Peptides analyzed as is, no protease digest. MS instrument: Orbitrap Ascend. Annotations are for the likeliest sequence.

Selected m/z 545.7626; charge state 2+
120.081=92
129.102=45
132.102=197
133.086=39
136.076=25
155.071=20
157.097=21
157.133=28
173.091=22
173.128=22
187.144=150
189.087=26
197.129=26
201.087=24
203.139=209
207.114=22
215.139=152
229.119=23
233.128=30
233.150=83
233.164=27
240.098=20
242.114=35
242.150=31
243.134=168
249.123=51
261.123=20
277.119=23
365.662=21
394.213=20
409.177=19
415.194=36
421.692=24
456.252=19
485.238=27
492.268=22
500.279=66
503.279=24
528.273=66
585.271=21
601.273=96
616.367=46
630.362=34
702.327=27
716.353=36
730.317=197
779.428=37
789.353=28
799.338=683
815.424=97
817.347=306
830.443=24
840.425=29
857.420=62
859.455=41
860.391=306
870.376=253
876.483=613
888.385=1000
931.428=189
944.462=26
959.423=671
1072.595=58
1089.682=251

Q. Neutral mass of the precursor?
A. Mass (neutral) 1089.511 Da, computed as (m/z − 1.00728) × 2.

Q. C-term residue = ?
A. Leucine or isoleucine (L/I).

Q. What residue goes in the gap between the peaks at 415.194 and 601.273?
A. Taking the difference yields 186.079, in agreement with tryptophan (W), residue mass 186.079.

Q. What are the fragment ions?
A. 132.102 (y1 +L), 203.139 (y2 +A), 415.194 (b3 +REE), 601.273 (b4 +W), 730.317 (b5 +E), 365.662 (b5^2+), 817.347 (b6 +S), 409.177 (b6^2+), 888.385 (b7 +A), 959.423 (b8 +A), 799.338 (b6-H2O), 870.376 (b7-H2O), 789.353 (a6), 860.391 (a7), 931.428 (a8)

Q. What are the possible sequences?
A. REEWESAAL
Conf.: 0.99

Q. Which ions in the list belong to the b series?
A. b3, b4, b5, b6, b7 and b8.

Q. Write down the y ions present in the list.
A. y1 and y2.

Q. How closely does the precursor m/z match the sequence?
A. Compared with the calculated m/z (545.7618), the error amounts to +1.4 ppm.

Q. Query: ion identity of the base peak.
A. The signal at m/z 888.385 corresponds to b7, namely the first 7 residues (REEWESA), charge 1+.